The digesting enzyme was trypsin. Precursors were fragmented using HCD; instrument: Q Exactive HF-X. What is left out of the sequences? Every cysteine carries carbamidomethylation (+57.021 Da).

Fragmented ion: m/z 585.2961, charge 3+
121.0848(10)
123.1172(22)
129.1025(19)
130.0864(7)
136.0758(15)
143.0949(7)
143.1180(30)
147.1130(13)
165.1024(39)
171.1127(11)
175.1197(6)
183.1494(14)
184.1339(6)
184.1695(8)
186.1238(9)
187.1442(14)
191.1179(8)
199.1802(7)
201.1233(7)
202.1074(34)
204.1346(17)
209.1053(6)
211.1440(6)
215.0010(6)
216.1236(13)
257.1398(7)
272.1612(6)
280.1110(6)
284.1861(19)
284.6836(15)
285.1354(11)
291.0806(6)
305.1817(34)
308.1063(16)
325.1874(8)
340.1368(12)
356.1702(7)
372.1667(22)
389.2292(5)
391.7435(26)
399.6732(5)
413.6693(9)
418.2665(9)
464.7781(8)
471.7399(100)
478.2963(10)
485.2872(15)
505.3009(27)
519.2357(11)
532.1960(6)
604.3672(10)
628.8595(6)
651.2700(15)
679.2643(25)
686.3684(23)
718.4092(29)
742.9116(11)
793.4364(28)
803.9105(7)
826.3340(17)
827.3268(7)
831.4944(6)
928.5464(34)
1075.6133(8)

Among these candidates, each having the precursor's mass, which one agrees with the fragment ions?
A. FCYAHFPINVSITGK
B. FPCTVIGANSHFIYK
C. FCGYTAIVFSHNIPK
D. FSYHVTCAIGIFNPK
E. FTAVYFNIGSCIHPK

Answer: A

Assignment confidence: firm, 99%
Annotation: y1-H2O 129.1025, y1-NH3 130.0864, imm. Y 136.0758, y1 147.1130, y2-H2O 186.1238, y4-NH3++ 201.1233, y2 204.1346, int(ITG) 272.1612, a2 280.1110, y3 305.1817, b2 308.1063, int(PIN) 325.1874, b5++ 340.1368, int(AHF) 356.1702, int(YAH) 372.1667, b6++ 413.6693, y4 418.2665, y9++ 464.7781, y5 505.3009, int(YAHF) 519.2357, int(CYAH) 532.1960, y6 604.3672, a5 651.2700, b5 679.2643, y7 718.4092, y14++ 803.9105, b6 826.3340, y8 831.4944, y9 928.5464, y10 1075.6133